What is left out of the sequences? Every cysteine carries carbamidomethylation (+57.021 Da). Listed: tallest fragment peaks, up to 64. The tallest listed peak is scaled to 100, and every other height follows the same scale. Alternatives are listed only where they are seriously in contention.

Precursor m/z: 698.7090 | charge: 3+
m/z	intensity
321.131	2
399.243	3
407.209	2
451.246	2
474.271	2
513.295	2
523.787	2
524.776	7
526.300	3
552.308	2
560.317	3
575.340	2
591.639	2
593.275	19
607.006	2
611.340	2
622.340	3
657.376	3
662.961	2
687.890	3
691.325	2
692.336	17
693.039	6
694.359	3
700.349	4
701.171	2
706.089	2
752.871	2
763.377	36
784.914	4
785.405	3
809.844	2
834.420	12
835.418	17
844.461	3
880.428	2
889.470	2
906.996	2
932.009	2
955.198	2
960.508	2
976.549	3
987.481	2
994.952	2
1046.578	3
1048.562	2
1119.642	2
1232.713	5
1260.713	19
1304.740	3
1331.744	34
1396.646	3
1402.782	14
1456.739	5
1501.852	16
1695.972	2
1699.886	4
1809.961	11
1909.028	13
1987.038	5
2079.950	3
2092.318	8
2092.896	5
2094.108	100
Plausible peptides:
1. GQVLQLHAGAAK[+86.0368]AAVDAMTR 0.90
PTMs: hydroxyisobutyrylation on K12
Chemical formula: C89H152N28O28S
Precursor mass error: +0.0 ppm
Share of listed intensity explained: 74%
Bonds covered: 10 of 19
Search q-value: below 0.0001
Taxon: Mus musculus
Observed mass: 2093.105 Da
Order not fixed by the main ion series: G1-Q2, L4-Q5, L6-A11, D16-A17, M18-T19
Identified fragments:
2094.108 → p
763.377 → y7
1331.744 → b13
1260.713 → b12
593.275 → y5
692.336 → y6
1501.852 → b15
1402.782 → b14
1909.028 → y18
834.420 → y8
1809.961 → y17
524.776 → y9(2+)
693.039 → p-17(3+)
1232.713 → a12
784.914 → y15(2+)
622.340 → b12-17(2+)
526.300 → b5
1046.578 → b11
657.376 → b13-18(2+)
844.461 → b17(2+)
960.508 → b19(2+)
407.209 → y3
1048.562 → y9
523.787 → b11(2+)

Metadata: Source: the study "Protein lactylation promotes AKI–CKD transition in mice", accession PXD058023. Source organism: Mus musculus. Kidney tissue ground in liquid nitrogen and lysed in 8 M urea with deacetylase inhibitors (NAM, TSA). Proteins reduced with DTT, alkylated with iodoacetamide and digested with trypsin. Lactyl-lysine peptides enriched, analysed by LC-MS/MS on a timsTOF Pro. Recorded for this sample: material: kidney. The sample was digested using trypsin. The measurements were made on timsTOF Pro. Charge deconvolution was applied to those fragments whose charge was readable.